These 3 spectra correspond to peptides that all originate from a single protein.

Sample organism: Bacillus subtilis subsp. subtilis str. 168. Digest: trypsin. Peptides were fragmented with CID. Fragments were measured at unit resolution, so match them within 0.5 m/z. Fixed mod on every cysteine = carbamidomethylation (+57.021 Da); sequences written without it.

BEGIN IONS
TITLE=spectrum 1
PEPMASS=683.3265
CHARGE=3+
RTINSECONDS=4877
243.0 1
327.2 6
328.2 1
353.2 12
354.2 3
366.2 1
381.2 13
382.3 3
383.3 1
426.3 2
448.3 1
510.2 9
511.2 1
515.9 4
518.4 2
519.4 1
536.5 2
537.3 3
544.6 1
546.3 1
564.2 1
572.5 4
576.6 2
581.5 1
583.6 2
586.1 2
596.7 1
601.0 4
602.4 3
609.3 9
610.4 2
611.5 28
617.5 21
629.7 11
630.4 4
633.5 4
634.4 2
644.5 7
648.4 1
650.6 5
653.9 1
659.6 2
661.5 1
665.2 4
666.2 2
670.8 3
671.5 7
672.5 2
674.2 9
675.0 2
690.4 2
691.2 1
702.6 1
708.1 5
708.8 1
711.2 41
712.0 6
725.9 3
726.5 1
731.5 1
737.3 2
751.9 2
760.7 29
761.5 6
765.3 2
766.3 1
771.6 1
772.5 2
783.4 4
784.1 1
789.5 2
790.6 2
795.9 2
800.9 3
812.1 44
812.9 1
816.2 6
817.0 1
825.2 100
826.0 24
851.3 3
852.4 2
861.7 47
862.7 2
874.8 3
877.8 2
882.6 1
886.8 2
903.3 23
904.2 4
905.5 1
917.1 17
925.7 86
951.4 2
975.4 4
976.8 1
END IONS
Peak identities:
- y10^2+, 601.0
- y12^2+, 725.9
- y13^2+, 783.4
- y14^2+, 812.1
- y15^2+, 861.7
- y16^2+, 925.7
- y16^3+, 617.5
- b3, 327.2
- b4, 426.3
- b7^2+, 381.2
- b11^2+, 602.4
- b13^2+, 711.2
- y16-H2O^3+ or y5-NH3, 611.5
Sequences that fit:
* VVQVGDYSLELCGGCHVR, high

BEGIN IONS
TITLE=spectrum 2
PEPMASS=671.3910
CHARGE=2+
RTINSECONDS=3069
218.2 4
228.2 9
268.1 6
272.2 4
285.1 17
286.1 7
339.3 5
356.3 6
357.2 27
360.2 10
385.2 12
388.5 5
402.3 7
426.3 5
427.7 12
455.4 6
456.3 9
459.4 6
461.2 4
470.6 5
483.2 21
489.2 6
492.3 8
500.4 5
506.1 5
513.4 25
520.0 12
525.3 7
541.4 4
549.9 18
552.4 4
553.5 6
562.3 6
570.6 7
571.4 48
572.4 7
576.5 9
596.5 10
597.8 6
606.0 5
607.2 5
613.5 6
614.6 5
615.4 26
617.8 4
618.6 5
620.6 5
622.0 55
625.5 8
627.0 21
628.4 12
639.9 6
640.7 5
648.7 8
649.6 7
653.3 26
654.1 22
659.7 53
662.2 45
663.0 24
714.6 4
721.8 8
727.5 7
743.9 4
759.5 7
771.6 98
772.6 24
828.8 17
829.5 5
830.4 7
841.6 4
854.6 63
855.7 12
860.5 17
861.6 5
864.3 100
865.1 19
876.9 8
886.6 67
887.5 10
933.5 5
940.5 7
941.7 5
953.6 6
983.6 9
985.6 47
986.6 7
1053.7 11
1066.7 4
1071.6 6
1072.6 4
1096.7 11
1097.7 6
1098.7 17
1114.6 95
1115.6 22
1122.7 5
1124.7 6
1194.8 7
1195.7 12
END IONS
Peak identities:
- y2, 218.2
- y4, 402.3
- y6, 615.4
- y8, 771.6
- y9, 886.6
- y10, 985.6
- y11, 1114.6
- y12^2+, 622.0
- b2, 228.2
- b3, 357.2
- b4, 456.3
- b5, 571.4
- b6, 628.4
- b7, 727.5
- b9, 940.5
- b10, 1053.7
- b11, 1124.7
- b12, 1195.7
- y3-NH3, 272.2
- y4-NH3, 385.2
- b3-H2O, 339.3
- y11-H2O or a11, 1096.7
- prec-H2O^2+, 662.2
- b5 isotope, 572.4
- y8 isotope, 772.6
- y9 isotope, 887.5
- b9 isotope, 941.7
- y10 isotope, 986.6
- y11 isotope, 1115.6
Sequences that fit:
* VKEVDGVNVLAAK, high

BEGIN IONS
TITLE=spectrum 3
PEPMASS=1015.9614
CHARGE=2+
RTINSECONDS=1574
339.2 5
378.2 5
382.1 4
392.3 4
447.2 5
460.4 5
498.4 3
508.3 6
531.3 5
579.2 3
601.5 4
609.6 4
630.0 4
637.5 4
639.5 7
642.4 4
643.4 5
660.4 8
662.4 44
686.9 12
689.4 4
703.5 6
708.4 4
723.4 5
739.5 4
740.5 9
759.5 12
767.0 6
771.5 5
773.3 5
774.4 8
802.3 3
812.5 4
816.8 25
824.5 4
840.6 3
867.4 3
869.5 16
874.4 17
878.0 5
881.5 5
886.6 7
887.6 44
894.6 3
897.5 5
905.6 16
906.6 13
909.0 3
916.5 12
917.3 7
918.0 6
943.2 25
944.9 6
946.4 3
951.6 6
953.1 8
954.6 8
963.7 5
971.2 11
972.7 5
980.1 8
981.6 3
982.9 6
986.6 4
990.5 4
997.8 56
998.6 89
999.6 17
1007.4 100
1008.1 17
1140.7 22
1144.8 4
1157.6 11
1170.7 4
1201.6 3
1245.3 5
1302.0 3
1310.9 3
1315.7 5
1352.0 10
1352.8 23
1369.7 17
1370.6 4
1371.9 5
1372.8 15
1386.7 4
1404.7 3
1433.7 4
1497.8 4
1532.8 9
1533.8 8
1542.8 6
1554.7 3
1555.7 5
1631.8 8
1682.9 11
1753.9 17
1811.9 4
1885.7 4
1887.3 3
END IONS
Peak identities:
- y5, 460.4
- y6, 531.3
- y7, 662.4
- y9, 874.4
- y12, 1144.8
- y13, 1201.6
- y13^2+, 601.5
- y14^2+, 630.0
- y15, 1315.7
- y16, 1372.8
- y16^2+, 686.9
- y17, 1532.8
- y17^2+, 767.0
- y18, 1631.8
- y18^2+, 816.8
- b8, 773.3
- b10, 887.6
- b13, 1157.6
- b15, 1369.7
- y8-H2O, 759.5
- b6-NH3, 642.4
- b9-H2O, 812.5
- b10-H2O, 869.5
- b13-NH3, 1140.7
- b17-NH3, 1554.7
- b18-NH3, 1682.9
- b19-NH3, 1753.9
- b20-H2O^2+, 905.6
- y20^2+ or a11, 916.5
- b21^2+ or y21-H2O^2+, 943.2
- prec-H2O^2+, 1007.4
- b15 isotope, 1370.6
- y17 isotope, 1533.8
Sequences that fit:
* QAAEVCGGGGGGRPDMAQAGGK, high

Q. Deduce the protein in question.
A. Alanine--tRNA ligase (alaS, O34526).

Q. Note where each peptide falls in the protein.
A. VVQVGDYSLELCGGCHVR (657-674), VKEVDGVNVLAAK (767-779), QAAEVCGGGGGGRPDMAQAGGK (837-858).

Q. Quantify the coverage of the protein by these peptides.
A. Together they cover 53 out of 878 residues (6%).